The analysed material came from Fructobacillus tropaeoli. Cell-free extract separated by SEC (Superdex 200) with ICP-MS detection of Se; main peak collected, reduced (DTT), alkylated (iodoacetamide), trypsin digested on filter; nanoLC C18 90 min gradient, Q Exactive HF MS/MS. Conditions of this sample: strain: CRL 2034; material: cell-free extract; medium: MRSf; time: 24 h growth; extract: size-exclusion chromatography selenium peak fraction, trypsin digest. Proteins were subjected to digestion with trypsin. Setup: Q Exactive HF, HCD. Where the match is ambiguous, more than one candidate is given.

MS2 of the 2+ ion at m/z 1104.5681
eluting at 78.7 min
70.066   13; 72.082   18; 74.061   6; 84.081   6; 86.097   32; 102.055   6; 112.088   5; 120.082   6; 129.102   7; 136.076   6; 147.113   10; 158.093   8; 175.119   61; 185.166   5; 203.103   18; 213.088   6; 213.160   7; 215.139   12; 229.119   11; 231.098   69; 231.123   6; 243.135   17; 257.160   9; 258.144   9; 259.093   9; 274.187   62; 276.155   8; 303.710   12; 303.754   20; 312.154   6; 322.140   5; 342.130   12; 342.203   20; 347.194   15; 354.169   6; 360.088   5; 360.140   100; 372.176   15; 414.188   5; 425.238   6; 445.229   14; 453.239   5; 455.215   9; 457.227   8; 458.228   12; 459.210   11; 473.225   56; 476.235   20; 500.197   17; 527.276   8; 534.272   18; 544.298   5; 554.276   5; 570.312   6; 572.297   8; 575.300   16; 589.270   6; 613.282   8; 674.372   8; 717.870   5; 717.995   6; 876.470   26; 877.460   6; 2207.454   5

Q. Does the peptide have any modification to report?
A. None to report.

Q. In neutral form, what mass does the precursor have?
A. Evaluating 2 × (m/z − 1.00728) gives 2207.122 Da.

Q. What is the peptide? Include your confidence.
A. {"TEELVSAYVDSIVQVVEAEK": "very high"}

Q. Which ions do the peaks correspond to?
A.
imm V	72.082
a1	74.061
imm K-NH3	84.081
imm L/I	86.097
imm E	102.055
y1-H2O	129.102
imm Y	136.076
y1	147.113
LV-CO internal	185.166
a2	203.103
b2-H2O	213.088
LV internal	213.160
EL-CO internal	215.139
VE internal	229.119
b2	231.098
EL internal	243.135
y2-H2O	258.144
EE internal	259.093
y2	276.155
SAY internal	322.140
b3-H2O	342.130
ELV internal	342.203
y3	347.194
EEL-H2O internal	354.169
b3	360.140
EEL internal	372.176
a4	445.229
b4-H2O	455.215
y4-H2O	458.228
y4-NH3	459.210
b4	473.225
y4	476.235
a5	544.298
b5-H2O	554.276
b5	572.297
y5	575.300
y6	674.372

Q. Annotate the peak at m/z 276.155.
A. At m/z 276.155 the ion is y2, which denotes the last 2 residues (EK), charge 1+.

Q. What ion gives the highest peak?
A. You are looking at b3 at m/z 360.140, which corresponds to the first 3 residues (TEE), charge 1+.

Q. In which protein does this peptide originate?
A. Phosphoglucosamine mutase (glmM, A0A3F3H258), residues 435 to 454.

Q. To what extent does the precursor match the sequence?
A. Theory gives m/z 1104.5677; the error is then +0.3 ppm.